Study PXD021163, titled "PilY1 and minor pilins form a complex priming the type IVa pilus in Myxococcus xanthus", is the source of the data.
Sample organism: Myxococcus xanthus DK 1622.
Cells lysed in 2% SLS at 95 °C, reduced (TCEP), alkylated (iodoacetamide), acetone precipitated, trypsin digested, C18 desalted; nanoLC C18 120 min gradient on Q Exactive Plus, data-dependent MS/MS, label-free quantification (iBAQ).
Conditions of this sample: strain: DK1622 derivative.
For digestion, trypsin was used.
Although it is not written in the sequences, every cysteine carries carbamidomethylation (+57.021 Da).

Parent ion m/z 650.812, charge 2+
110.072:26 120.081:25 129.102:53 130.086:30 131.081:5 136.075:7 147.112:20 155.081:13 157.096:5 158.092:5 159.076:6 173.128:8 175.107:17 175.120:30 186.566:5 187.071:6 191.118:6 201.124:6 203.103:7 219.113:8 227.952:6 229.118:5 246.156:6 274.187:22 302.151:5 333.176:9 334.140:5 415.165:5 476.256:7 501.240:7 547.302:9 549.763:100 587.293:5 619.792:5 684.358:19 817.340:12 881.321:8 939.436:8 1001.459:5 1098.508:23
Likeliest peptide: TTPGMEHAMVAR 99%
Chemical formula: C53H89N17O17S2 | Calculated mass: 1299.6064 Da | Matched intensity: 51% | Bond coverage: 7 of 11 | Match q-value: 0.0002 | Taxon: Myxococcus xanthus | Neutral mass: 1299.609 Da | Order taken from the database: G4-E6, M9-V10
Annotation:
  110.072 Imm-H
  155.081 PG internal
  158.092 y1-NH3+
  175.107 a2+
  175.120 y1+
  203.103 b2+
  246.156 y2+
  302.151 AMV internal
  415.165 PGME internal
  476.256 y4+
  501.240 y9++
  547.302 y5+
  549.763 y10++
  684.358 y6+
  1001.459 y9+
  1098.508 y10+